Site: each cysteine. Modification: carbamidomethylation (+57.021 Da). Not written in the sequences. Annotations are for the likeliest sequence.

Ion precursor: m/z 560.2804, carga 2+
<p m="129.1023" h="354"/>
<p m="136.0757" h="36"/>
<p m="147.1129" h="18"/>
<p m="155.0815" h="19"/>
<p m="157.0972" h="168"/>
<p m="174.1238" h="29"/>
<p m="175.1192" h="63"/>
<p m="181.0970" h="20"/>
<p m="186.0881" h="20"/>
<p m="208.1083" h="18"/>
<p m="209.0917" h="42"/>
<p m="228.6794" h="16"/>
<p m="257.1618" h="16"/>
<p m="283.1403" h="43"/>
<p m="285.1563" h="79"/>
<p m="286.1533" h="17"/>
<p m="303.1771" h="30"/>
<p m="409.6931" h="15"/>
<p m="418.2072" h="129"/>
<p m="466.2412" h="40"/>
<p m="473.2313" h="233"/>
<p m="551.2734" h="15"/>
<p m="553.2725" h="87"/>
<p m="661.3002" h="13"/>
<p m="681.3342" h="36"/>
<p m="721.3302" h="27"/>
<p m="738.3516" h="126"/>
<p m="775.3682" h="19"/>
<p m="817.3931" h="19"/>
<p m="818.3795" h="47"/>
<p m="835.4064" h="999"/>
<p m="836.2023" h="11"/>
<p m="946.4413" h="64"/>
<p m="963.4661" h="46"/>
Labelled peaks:
ion	m/z
y1+	175.1192
y2+	303.1771
y3+	466.2412
y4+	553.2725
y5+	681.3342
y6+	738.3516
y7+	835.4064
y7++	418.2072
y8+	963.4661
b2+	157.0972
b3+	285.1563
y2-NH3+	286.1533
y6-NH3+	721.3302
y7-NH3+	818.3795
y7-NH3++	409.6931
y8-NH3+	946.4413
y8-H2O++	473.2313
a2+	129.1023
a3+	257.1618
precursor-H2O++	551.2734
PG internal	155.0815
GQ internal	186.0881
QPG internal	283.1403
Y immonium	136.0757
Match: GVQPGQSYQR, 99%
Formula: C47H74N16O16
Calculated monoisotopic mass: 1118.5469 Da
Error: -0.6 ppm
Matched intensity: 93%
Backbone bonds with an ion: 8 of 9
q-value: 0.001
Observed mass: 1118.546 Da

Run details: Proteolysis: trypsin. The mass spectrometer used was Q Exactive HF, with HCD as the fragmentation method.